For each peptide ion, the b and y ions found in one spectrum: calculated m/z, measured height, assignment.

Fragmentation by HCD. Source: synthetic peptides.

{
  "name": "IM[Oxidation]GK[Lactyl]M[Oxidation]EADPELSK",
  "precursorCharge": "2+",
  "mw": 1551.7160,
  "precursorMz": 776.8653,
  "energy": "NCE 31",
  "ions": [[147.113, 258, "y1"], [234.145, 374, "y2"], [261.127, 350, "b2"], [318.148, 60, "b3"], [347.229, 225, "y3"], [380.198, 11, "y7++"], [397.675, 4, "b6++"], [476.271, 14, "y4"], [518.264, 162, "b4"], [539.233, 2, "b9++"], [573.324, 999, "y5"], [618.295, 17, "y10++"], [646.806, 9, "y11++"], [660.297, 48, "b11++"], [665.300, 51, "b5"], [688.351, 272, "y6"], [720.323, 48, "y12++"], [759.388, 708, "y7"], [794.342, 31, "b6"], [865.379, 37, "b7"], [888.431, 153, "y8"], [980.406, 120, "b8"], [1035.466, 185, "y9"], [1206.502, 23, "b10"], [1235.582, 58, "y10"], [1292.604, 233, "y11"], [1319.586, 8, "b11"], [1406.618, 2, "b12"]]
}

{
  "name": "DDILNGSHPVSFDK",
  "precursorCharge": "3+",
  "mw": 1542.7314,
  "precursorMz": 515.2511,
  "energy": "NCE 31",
  "ions": [[147.113, 502, "y1"], [231.061, 696, "b2"], [262.140, 240, "y2"], [344.145, 341, "b3"], [346.684, 57, "y6++"], [409.208, 95, "y3"], [415.214, 155, "y7++"], [457.229, 21, "b4"], [458.730, 57, "y8++"], [487.241, 289, "y9++"], [496.240, 302, "y4"], [544.262, 878, "y10++"], [595.309, 89, "y5"], [600.804, 850, "y11++"], [628.294, 13, "b6"], [641.807, 2, "b12++"], [657.346, 151, "y12++"], [692.361, 999, "y6"], [699.320, 1, "b13++"], [714.859, 14, "y13++"], [829.420, 175, "y7"], [916.452, 68, "y8"], [973.474, 187, "y9"], [1087.517, 140, "y10"], [1200.601, 15, "y11"]]
}

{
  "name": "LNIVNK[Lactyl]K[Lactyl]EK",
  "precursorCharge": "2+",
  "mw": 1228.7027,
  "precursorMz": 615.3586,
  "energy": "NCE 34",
  "ions": [[147.113, 152, "y1"], [228.134, 999, "b2"], [276.155, 39, "y2"], [341.218, 171, "b3"], [476.271, 254, "y3"], [501.795, 10, "y7++"], [676.388, 167, "y4"], [790.430, 718, "y5"], [889.499, 779, "y6"], [1002.583, 443, "y7"], [1116.626, 158, "y8"]]
}

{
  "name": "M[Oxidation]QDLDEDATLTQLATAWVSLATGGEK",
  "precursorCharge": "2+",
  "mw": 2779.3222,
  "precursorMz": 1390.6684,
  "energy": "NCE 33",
  "ions": [[147.113, 97, "y1"], [276.101, 381, "b2"], [333.177, 61, "y3"], [390.198, 427, "y4"], [391.128, 689, "b3"], [491.246, 615, "y5"], [504.212, 198, "b4"], [562.283, 719, "y6"], [619.239, 225, "b5"], [675.367, 258, "y7"], [748.282, 75, "b6"], [762.399, 999, "y8"], [861.468, 517, "y9"], [863.309, 99, "b7"], [934.346, 47, "b8"], [1035.394, 46, "b9"], [1047.547, 489, "y10"], [1118.584, 344, "y11"], [1219.632, 303, "y12"], [1290.669, 347, "y13"], [1403.753, 225, "y14"], [1531.812, 124, "y15"], [1632.859, 204, "y16"], [1745.943, 89, "y17"], [1918.028, 44, "y19"]]
}

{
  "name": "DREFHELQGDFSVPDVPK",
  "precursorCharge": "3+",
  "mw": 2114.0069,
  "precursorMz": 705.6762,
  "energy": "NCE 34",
  "ions": [[147.113, 999, "y1"], [244.166, 680, "y2"], [343.156, 417, "b5++"], [343.234, 163, "y3"], [401.178, 123, "b3"], [407.678, 620, "b6++"], [464.220, 324, "b7++"], [548.246, 155, "b4"], [555.314, 562, "y5"], [614.273, 361, "b10++"], [685.305, 320, "b5"], [888.483, 388, "y8"], [927.432, 155, "b7"], [1060.531, 216, "y10"]]
}

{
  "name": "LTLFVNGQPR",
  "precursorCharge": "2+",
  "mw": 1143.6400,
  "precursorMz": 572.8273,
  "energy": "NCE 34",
  "ions": [[175.119, 85, "y1"], [215.139, 264, "b2"], [272.172, 150, "y2"], [328.223, 51, "b3"], [400.230, 23, "y3"], [409.219, 13, "y7++"], [457.252, 199, "y4"], [465.761, 10, "y8++"], [475.292, 18, "b4"], [571.295, 704, "y5"], [670.363, 917, "y6"], [745.424, 9, "b7"], [817.432, 999, "y7"], [930.516, 547, "y8"], [1031.563, 135, "y9"]]
}

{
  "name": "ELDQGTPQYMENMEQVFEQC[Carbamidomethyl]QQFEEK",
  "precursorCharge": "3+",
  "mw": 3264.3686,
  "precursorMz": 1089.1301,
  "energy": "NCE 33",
  "ions": [[147.113, 271, "y1"], [243.134, 140, "b2"], [276.155, 455, "y2"], [358.161, 130, "b3"], [405.198, 207, "y3"], [552.266, 469, "y4"], [644.289, 349, "b6"], [680.325, 217, "y5"], [808.384, 225, "y6"], [968.414, 586, "y7"], [1096.473, 471, "y8"], [1225.515, 391, "y9"], [1372.584, 999, "y10"], [1471.652, 288, "y11"]]
}

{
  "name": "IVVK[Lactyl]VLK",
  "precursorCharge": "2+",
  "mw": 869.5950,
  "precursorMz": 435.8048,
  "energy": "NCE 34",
  "ions": [[147.113, 214, "y1"], [213.160, 312, "b2"], [260.197, 248, "y2"], [312.228, 25, "b3"], [329.729, 19, "y5++"], [359.265, 335, "y3"], [512.344, 95, "b4"], [559.381, 371, "y4"], [611.413, 20, "b5"], [658.450, 999, "y5"], [757.518, 451, "y6"]]
}

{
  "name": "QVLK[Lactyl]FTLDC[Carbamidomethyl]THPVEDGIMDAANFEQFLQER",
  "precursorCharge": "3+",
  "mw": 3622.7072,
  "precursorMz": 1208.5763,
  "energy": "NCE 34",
  "ions": [[175.119, 489, "y1"], [228.134, 999, "b2"], [304.162, 213, "y2"], [341.218, 769, "b3"], [432.220, 411, "y3"], [541.334, 202, "b4"], [545.304, 312, "y4"], [639.824, 37, "b10++"], [688.403, 48, "b5"], [692.373, 384, "y5"], [820.431, 531, "y6"], [949.474, 589, "y7"], [1096.542, 477, "y8"], [1105.015, 82, "y19++"], [1173.545, 92, "y20++"], [1210.585, 629, "y9"], [1281.622, 603, "y10"], [1352.659, 945, "y11"], [1402.649, 60, "b24++"], [1467.686, 342, "y12"], [1598.727, 405, "y13"], [1768.832, 344, "y15"], [1883.859, 82, "y16"]]
}

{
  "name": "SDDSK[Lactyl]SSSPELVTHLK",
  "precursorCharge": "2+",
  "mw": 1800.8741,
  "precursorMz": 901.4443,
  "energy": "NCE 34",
  "ions": [[147.113, 94, "y1"], [203.066, 226, "b2"], [260.197, 116, "y2"], [318.093, 263, "b3"], [397.256, 316, "y3"], [405.125, 84, "b4"], [498.303, 644, "y4"], [597.372, 217, "y5"], [605.241, 83, "b5"], [692.273, 80, "b6"], [699.385, 27, "y12++"], [710.456, 150, "y6"], [742.901, 22, "y13++"], [779.305, 27, "b7"], [839.499, 33, "y7"], [936.551, 786, "y8"], [1023.583, 354, "y9"], [1110.615, 567, "y10"], [1197.647, 999, "y11"], [1397.763, 118, "y12"], [1484.796, 41, "y13"]]
}

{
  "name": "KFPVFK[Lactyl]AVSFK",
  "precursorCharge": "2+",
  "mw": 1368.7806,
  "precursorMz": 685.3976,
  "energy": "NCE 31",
  "ions": [[147.113, 216, "y1"], [276.171, 428, "b2"], [294.181, 113, "y2"], [373.223, 41, "b3"], [381.213, 180, "y3"], [410.242, 2, "b6++"], [449.755, 13, "y7++"], [472.292, 47, "b4"], [480.282, 84, "y4"], [495.295, 8, "b8++"], [499.289, 25, "y8++"], [538.811, 6, "b9++"], [547.816, 601, "y9++"], [551.319, 166, "y5"], [619.360, 10, "b5"], [621.350, 164, "y10++"], [751.435, 181, "y6"], [819.476, 18, "b6"], [890.513, 28, "b7"], [898.503, 495, "y7"], [989.582, 31, "b8"], [997.572, 108, "y8"], [1076.614, 46, "b9"], [1094.625, 999, "y9"], [1223.682, 9, "b10"], [1241.693, 87, "y10"]]
}

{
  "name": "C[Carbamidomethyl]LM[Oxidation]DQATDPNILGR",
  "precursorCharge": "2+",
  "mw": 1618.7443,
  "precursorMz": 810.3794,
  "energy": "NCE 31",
  "ions": [[175.119, 306, "y1"], [232.140, 268, "y2"], [345.224, 181, "y3"], [443.243, 31, "y8++"], [458.309, 42, "y4"], [572.352, 7, "y5"], [669.404, 999, "y6"], [730.364, 8, "y13++"], [784.431, 144, "y7"], [885.479, 220, "y8"], [956.516, 222, "y9"], [1084.575, 159, "y10"], [1162.450, 10, "b10"], [1199.601, 142, "y11"], [1346.637, 35, "y12"], [1388.618, 8, "b12"]]
}

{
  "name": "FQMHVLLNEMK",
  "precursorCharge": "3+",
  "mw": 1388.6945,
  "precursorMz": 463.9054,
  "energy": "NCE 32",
  "ions": [[147.113, 999, "y1"], [261.123, 61, "y4++"], [272.620, 16, "b4++"], [276.134, 125, "b2"], [278.153, 604, "y2"], [317.665, 56, "y5++"], [322.155, 14, "b5++"], [374.207, 23, "y6++"], [378.697, 8, "b6++"], [407.175, 183, "b3"], [423.741, 82, "y7++"], [435.239, 27, "b7++"], [492.260, 122, "b8++"], [492.271, 122, "y8++"], [521.239, 276, "y4"], [544.234, 228, "b4"], [557.791, 197, "y9++"], [622.302, 37, "b10++"], [634.323, 481, "y5"], [643.302, 100, "b5"], [747.407, 439, "y6"], [756.386, 151, "b6"], [846.475, 359, "y7"], [869.470, 24, "b7"], [983.513, 187, "b8"], [983.534, 187, "y8"]]
}